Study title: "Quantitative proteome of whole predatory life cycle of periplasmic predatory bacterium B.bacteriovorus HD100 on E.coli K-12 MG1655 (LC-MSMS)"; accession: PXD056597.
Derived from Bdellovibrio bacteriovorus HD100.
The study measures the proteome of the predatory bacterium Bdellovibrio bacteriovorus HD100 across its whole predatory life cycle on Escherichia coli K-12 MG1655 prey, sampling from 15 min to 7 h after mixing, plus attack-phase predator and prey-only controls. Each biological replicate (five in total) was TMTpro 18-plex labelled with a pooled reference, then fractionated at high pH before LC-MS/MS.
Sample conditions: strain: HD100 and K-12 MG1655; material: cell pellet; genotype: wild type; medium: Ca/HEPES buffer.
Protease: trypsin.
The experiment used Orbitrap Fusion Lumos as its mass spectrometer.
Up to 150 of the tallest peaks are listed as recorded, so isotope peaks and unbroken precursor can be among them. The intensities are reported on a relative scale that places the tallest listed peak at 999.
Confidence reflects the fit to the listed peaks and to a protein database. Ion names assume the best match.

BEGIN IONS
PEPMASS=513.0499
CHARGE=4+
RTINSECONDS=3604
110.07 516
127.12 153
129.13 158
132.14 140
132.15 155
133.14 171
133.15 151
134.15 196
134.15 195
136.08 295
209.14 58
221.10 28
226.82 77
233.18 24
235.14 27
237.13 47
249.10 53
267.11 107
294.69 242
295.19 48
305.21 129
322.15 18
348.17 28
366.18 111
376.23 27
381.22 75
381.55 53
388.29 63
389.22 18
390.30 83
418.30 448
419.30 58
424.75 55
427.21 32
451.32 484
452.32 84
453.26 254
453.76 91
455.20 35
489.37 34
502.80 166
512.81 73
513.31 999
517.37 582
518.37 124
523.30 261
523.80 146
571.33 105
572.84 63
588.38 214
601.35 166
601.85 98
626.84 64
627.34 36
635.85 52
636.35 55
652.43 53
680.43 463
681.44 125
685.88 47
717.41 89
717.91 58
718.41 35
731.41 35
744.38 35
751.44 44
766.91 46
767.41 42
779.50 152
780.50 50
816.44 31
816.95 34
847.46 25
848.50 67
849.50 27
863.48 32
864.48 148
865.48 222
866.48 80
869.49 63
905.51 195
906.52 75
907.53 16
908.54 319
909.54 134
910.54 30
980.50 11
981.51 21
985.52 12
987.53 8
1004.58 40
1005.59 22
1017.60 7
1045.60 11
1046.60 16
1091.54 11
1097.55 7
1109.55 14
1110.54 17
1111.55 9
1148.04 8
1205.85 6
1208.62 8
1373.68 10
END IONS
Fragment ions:
- 451.32: y1 +K(tmtpro)
- 588.38: y2 +H
- 294.69: y2 2+
- 751.44: y3 +Y
- 376.23: y3 2+
- 848.50: y4 +P
- 424.75: y4 2+
- 905.51: y5 +G
- 453.26: y5 2+
- 1004.58: y6 +V
- 502.80: y6 2+
- 571.33: y7 2+ +H
- 381.22: y7 3+
- 635.85: y8 2+ +E
- 766.91: y10 2+ +YV
- 816.44: y11 2+ +V
- 418.30: b1 +(tmtpro)-I
- 517.37: b2 +V
- 680.43: b3 +Y
- 779.50: b4 +V
- 908.54: b5 +E
- 1045.60: b6 +H
- 523.30: b6 2+
- 572.84: b7 2+ +V
- 601.35: b8 2+ +G
- 731.41: b10 2+ +PY
- 626.84: y8-H2O 2+
- 390.30: a1
- 489.37: a2
- 652.43: a3
- 1017.60: a6
- 209.14: internal HV-CO
- 237.13: internal HV
- 249.10: internal EH-H2O
- 267.11: internal EH
- 348.17: internal VEH-H2O
- 366.18: internal VEH
- 455.20: internal GPYH
- 110.07: imm(H)
- 136.08: imm(Y)
- 305.21: whole tag
- 127.12: reporter
- 129.13: reporter
- 132.14: reporter
- 132.15: reporter
- 133.14: reporter
- 133.15: reporter
- 134.15: reporter
- 134.15: reporter
- 295.19: y2 2+ 13C
- 381.55: y7 3+ 13C
- 419.30: b1 13C
- 452.32: y1 13C
- 453.76: y5 2+ 13C
- 518.37: b2 13C
- 523.80: b6 2+ 13C
- 601.85: b8 2+ 13C
- 627.34: y8-H2O 2+ 13C
- 636.35: y8 2+ 13C
- 681.44: b3 13C
- 767.41: y10 2+ 13C
- 780.50: b4 13C
- 816.95: y11 2+ 13C
- 849.50: y4 13C
- 906.52: y5 13C
- 907.53: y5 13C2
- 909.54: b5 13C
- 910.54: b5 13C2
- 1005.59: y6 13C
Possible identities:
- (tmtpro)-IVYVEHVGPYHK(tmtpro): 99%
Mods: a TMTpro tag on the N-terminus and a TMTpro tag on K12
Elemental formula: C85[13C]14H151N19[15N]4O23
Precursor error: +0.0 ppm
Share of listed intensity explained: 79%
Protein match: AraC effector-binding domain-containing protein (Bd2765, Q6MJL0)
Species: Bdellovibrio bacteriovorus